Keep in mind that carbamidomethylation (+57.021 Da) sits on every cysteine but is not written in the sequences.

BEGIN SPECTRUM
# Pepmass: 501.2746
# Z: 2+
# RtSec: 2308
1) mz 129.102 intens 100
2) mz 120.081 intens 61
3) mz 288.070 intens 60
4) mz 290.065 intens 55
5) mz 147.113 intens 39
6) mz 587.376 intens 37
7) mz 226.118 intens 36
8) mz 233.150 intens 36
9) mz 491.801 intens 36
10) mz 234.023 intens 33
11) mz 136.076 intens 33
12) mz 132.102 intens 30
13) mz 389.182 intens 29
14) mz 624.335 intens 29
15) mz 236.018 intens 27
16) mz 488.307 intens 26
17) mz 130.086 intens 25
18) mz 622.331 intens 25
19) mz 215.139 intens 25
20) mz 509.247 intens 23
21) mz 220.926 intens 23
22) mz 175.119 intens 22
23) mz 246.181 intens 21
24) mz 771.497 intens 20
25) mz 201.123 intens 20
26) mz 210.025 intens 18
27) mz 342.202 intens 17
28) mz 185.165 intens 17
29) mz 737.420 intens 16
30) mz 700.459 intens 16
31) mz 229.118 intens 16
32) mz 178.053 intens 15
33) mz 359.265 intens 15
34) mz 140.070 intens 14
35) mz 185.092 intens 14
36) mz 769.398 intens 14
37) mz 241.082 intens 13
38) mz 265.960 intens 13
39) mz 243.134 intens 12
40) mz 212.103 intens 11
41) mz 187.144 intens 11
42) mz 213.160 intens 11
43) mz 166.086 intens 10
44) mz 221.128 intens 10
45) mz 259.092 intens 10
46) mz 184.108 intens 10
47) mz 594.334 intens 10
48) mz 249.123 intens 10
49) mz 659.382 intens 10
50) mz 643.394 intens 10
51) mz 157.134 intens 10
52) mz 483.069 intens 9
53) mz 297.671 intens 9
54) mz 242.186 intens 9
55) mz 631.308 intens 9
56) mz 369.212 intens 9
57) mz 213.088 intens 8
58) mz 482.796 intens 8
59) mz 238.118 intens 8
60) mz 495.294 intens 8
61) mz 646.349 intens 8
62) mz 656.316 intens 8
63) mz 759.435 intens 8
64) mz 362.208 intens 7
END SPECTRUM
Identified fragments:
132.102 y1 +L
233.150 y2 +T
201.123 b2 +LS
509.247 b5 +HNG
622.331 b6 +I
769.398 b7 +F
215.139 y2-H2O
362.208 y3-H2O
594.334 a6
120.081 imm F
First choice: LSHNGIFTL (0.99)
Molecular formula: C46H72N12O13 | Precursor mass error: +0.5 ppm | Intensity explained: 19% | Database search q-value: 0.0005 | Organism: Homo sapiens | Neutral mass: 1000.535 Da | Termini: one end was not made by the enzyme | Stretches of unproven order: L1-S2, H3-G5

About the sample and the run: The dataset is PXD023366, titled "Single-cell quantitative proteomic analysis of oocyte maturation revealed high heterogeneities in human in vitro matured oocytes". Origin (species): Homo sapiens. Sample details: material: oocyte (single cell); time: germinal vesicle stage; treatment: none (immature). Protease used: trypsin. Mass spectrometer Q Exactive HF, fragmentation HCD.